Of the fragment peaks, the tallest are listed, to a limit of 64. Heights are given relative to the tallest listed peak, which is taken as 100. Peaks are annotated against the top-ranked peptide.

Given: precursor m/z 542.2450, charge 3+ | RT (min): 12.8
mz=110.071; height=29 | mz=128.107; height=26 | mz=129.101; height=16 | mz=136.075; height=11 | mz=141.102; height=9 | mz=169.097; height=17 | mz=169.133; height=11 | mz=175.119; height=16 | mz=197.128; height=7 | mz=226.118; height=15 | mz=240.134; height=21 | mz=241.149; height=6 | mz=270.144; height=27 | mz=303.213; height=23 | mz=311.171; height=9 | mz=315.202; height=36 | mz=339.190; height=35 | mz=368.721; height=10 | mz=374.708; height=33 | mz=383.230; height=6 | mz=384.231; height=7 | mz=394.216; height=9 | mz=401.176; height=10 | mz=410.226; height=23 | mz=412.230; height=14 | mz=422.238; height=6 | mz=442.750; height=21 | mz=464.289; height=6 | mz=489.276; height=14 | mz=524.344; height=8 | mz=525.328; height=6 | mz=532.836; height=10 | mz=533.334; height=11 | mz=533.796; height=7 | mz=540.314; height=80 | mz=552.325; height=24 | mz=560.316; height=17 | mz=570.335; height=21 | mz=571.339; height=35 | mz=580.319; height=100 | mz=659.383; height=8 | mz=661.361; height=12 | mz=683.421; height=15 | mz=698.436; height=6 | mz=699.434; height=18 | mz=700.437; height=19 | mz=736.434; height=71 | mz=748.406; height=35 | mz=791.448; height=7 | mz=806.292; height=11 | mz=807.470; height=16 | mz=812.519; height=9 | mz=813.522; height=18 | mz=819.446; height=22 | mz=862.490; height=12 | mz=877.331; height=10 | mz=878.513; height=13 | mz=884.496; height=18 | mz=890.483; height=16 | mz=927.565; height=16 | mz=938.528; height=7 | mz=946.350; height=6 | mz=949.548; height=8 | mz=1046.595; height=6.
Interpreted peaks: 110.07 -> immonium H | 136.08 -> immonium Y | 175.12 -> y1 | 303.21 -> y2 | 374.71 -> y7++ | 410.23 -> y8++ | 489.28 -> y4 | 560.32 -> y5 | 661.36 -> y6 | 748.41 -> y7 | 806.29 -> b7 | 819.45 -> y8 | 877.33 -> b8 | 890.48 -> y9 | 946.35 -> b9-H2O
Candidate sequences:
1. YGMHMDAASTAADKR (confidence 0.99)
Molecular formula: C66H105N21O23S2 | Matched intensity: 24% | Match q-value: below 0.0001
Apparently also in the isolation window: RAPSPAPAAAPVPQPAK (3+, m/z 542.64): 315.20 -> y3 | 412.23 -> b4 | 540.31 -> y5 | 580.32 -> b6 | 736.43 -> y7 | 807.47 -> y8 | 878.51 -> y9 | 949.55 -> y10 | 1046.60 -> y11

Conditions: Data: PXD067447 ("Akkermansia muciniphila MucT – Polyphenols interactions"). Species: Akkermansia muciniphila ATCC BAA-835. Sample conditions: strain: MucT (ATCC BAA-835); material: cells; medium: basal medium; treatment: vehicle control; time: 21 h. For digestion, trypsin was used. The instrument in this experiment was Orbitrap Exploris 480; ions were fragmented by HCD.